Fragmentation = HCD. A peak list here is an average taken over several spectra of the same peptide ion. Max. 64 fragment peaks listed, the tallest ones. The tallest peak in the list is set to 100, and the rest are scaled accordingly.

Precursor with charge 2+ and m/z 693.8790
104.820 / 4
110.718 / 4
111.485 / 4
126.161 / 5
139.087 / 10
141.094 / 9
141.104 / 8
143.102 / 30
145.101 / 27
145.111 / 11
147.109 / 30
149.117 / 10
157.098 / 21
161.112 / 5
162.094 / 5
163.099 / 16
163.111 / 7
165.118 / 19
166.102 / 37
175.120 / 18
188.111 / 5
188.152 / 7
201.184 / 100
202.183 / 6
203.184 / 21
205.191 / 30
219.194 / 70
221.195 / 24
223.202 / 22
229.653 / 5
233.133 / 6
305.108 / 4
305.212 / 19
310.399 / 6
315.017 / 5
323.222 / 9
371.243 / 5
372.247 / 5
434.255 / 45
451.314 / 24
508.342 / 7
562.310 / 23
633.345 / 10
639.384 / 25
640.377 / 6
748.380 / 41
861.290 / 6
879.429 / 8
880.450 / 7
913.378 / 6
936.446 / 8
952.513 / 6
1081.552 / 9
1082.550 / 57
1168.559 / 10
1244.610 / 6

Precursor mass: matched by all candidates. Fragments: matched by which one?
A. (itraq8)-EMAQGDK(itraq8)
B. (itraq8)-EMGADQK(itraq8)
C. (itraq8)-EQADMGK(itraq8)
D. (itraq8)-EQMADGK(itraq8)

Chosen: C ((itraq8)-EQADMGK(itraq8)).

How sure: 99%
Interpreted peaks: 451.31 = y1 | 508.34 = y2 | 639.38 = y3 | 434.26 = b1 | 562.31 = b2 | 633.35 = b3 | 748.38 = b4 | 879.43 = b5 | 936.45 = b6 | 305.21 = whole tag | 640.38 = y3+i